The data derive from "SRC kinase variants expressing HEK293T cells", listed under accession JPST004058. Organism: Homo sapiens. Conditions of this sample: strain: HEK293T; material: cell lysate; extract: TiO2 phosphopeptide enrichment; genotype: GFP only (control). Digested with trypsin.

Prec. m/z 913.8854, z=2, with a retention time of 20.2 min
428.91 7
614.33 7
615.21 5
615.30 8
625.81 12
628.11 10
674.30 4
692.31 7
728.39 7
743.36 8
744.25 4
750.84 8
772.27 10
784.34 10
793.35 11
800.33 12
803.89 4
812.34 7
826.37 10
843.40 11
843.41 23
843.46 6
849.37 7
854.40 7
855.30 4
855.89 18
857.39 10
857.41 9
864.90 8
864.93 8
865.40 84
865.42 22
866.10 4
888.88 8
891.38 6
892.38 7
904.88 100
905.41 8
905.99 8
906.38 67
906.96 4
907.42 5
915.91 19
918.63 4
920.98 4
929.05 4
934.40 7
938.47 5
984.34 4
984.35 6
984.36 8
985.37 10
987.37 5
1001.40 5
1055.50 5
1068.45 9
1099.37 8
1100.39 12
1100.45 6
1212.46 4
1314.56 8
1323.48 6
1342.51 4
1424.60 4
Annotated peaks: b5+ = 615.30, y6-H3PO4+ = 674.30, b6+ = 728.39, y13-H3PO4++ = 750.84, y6+ = 772.27, b7-NH3+ = 826.37, b7+ = 843.41, y14++ = 849.37, precursor-H3PO4++ = 864.90, precursor-H2O++ = 904.88, y8+ = 984.36, y9-H3PO4+ = 1001.40, b9+ = 1055.50, y9+ = 1099.37, y10+ = 1212.46, y11-H2O+ = 1323.48, b12-H2O+ = 1424.60
Likeliest peptide: EVKEEIDPDEEES(+79.97)AK
Certainty: good
Also possible: n/a
Modifications: phosphorylation on S13
Chemical formula: C72H116N17O36P
Calculated monoisotopic mass: 1825.7507 Da
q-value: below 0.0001
Protein match: Ribosome biogenesis protein BMS1 homolog (BMS1, Q14692)
Protein positions: 808-822
Protein's organism: Homo sapiens
Measured neutral mass: 1825.756 Da
Order not shown by the fragments: V2-E5, P8-D9, E10-K15